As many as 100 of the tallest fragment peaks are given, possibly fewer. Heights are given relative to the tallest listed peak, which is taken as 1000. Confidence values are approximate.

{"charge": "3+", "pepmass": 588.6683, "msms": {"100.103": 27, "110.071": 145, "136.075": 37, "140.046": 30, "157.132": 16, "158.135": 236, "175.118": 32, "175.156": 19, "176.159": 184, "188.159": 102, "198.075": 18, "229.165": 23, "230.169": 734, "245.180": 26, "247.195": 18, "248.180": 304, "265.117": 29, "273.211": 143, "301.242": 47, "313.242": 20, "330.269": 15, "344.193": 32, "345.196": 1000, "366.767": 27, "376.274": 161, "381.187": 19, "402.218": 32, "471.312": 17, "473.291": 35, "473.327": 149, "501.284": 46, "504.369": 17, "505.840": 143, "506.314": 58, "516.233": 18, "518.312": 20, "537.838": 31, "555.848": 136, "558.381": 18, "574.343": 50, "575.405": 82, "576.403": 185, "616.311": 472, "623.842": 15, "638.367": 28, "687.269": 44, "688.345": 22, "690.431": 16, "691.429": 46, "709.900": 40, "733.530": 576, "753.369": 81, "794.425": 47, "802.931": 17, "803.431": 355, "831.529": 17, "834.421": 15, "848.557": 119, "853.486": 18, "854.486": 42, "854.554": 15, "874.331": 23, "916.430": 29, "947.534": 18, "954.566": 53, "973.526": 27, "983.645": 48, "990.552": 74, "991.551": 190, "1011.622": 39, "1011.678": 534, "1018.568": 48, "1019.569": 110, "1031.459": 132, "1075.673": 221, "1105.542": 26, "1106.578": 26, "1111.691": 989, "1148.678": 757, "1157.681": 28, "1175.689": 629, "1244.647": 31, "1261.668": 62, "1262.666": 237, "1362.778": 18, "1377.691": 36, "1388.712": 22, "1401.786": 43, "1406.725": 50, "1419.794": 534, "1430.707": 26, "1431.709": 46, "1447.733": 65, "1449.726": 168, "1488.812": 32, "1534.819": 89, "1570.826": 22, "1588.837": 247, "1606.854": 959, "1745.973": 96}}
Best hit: [TMT6plex]-N[Deamidated]GVDHYDK[TMT6plex]K[TMT6plex] - 0.99
Modifications: a TMT 6/10/11-plex tag on the N-terminus, deamidation on N1, a TMT 6/10/11-plex tag on K8 and a TMT 6/10/11-plex tag on K9; Chemical formula: C70[13C]12H129N16[15N]3O23; Calculated monoisotopic mass: 1762.9822 Da; Precursor mass error: +0.5 ppm; Share of listed intensity explained: 39%; Cleavages seen: 8 of 8; Neutral mass: 1762.983 Da; Order not shown by the fragments: none
Annotation: y1 +K[TMT6plex] 376.27, y2 +K[TMT6plex] 733.53, y3 +D 848.56, y4 +Y 1011.62, y4²⁺ 506.31, y5 +H 1148.68, y7 +VD 1362.78, y8 +G 1419.79, b1 +[TMT6plex]-N[Deamidated] 345.20, b2 +G 402.22, b3 +V 501.28, b4 +D 616.31, b5 +H 753.37, b6 +Y 916.43, b7 +D 1031.46, b7²⁺ 516.23, b8 +K[TMT6plex] 1388.71, y3-NH3 831.53, y6-NH3²⁺ 623.84, y8-H2O 1401.79, a3 473.29, immonium H 110.07, immonium Y 136.08, whole tag 230.17

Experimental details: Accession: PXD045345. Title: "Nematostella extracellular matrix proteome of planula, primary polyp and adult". The sample was sourced from Nematostella vectensis. The sample: material: decellularized mesoglea (extracellular matrix). The peptides come from proteins digested with trypsin. Spectra from Q Exactive.